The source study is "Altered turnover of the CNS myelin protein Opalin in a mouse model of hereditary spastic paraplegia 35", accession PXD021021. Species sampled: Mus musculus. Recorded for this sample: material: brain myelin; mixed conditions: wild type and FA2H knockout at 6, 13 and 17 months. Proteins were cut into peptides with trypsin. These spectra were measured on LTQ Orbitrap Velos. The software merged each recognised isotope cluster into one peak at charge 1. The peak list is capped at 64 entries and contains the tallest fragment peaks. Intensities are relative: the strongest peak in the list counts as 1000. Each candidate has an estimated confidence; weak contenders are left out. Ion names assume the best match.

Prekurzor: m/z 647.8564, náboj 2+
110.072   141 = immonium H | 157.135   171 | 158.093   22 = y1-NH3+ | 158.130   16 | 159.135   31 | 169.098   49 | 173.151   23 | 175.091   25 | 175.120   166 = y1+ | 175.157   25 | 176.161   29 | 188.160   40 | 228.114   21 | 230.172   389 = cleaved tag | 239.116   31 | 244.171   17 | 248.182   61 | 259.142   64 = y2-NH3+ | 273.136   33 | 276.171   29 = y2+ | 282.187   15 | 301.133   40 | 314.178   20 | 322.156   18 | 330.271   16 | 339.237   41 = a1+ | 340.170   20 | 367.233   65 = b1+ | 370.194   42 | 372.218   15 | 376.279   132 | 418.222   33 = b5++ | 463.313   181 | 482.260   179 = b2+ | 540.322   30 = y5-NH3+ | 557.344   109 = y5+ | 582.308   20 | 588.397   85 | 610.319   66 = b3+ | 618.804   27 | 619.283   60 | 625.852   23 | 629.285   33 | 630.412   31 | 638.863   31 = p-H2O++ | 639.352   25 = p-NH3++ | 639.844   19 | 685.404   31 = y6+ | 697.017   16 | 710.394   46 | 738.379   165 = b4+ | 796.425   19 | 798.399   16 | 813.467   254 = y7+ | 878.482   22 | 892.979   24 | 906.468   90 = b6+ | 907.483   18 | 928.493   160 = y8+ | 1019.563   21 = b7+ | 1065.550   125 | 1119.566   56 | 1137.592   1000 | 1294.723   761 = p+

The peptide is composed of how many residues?
9 residues long.

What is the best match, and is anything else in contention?
(+229.16)-HDQQPAITR
Confidence: almost certain, 99%

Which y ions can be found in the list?
y1, y2, y5, y6, y7 and y8.

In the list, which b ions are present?
b1, b2, b3, b4, b5, b6 and b7.

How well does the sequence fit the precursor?
Calculated m/z: 647.8569; error: -0.8 ppm.

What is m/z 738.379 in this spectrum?
The ion b4+ accounts for m/z 738.379: the first 4 residues (HDQQ), charge 1+.